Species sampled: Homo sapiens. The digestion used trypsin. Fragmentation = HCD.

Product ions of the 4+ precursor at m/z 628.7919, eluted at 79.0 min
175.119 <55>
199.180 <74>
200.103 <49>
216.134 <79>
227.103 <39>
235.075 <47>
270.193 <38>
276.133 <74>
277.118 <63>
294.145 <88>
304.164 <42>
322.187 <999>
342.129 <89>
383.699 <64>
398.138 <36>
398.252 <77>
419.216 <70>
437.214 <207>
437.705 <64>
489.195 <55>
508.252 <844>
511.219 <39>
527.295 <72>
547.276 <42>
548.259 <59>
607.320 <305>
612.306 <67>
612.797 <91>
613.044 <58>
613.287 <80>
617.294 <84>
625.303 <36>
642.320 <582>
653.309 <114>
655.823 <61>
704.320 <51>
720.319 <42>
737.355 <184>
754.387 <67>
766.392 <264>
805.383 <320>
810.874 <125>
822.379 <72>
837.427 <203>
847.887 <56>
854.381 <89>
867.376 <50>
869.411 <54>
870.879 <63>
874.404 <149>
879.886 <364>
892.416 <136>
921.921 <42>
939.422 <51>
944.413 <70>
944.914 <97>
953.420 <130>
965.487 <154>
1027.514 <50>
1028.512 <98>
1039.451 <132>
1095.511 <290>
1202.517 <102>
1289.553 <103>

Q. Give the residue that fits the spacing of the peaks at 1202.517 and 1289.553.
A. The match is serine (S): gap 87.036, residue mass 87.032.

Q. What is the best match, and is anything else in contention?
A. RLQEDYSM[+15.9949]YSKPEDFVADFR
Probability: 99%

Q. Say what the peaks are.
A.
m/z 175.119: y1
m/z 216.134: internal-SK
m/z 227.103: internal-PE
m/z 235.075: internal-SM[+15.9949]
m/z 270.193: b2
m/z 304.164: y5²⁺
m/z 322.187: y2
m/z 342.129: internal-PED
m/z 398.138: internal-YSM[+15.9949]
m/z 398.252: b3
m/z 437.214: y3
m/z 437.705: b7-H2O²⁺
m/z 489.195: internal-PEDF
m/z 508.252: y4
m/z 511.219: b8-H2O²⁺
m/z 527.295: b4
m/z 548.259: y9²⁺
m/z 607.320: y5
m/z 612.306: y10²⁺
m/z 642.320: b5
m/z 655.823: y11²⁺
m/z 737.355: y12²⁺
m/z 754.387: y6
m/z 805.383: b6
m/z 810.874: y13²⁺
m/z 822.379: b13²⁺
m/z 854.381: y14²⁺
m/z 869.411: y7
m/z 870.879: b14-H2O²⁺
m/z 874.404: b7-H2O
m/z 879.886: b14²⁺
m/z 892.416: b7
m/z 944.413: b15-H2O²⁺
m/z 944.914: b15-NH3²⁺
m/z 953.420: b15²⁺
m/z 1039.451: b8
m/z 1095.511: y9
m/z 1202.517: b9
m/z 1289.553: b10

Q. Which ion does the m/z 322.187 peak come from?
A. m/z 322.187 represents y2, namely the last 2 residues (FR), charge 1+.

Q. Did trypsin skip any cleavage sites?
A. The enzyme failed to cut after R1, giving a count of 1.

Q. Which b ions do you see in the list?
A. b2, b3, b4, b5, b6, b7, b8, b9, b10, b13, b14 and b15.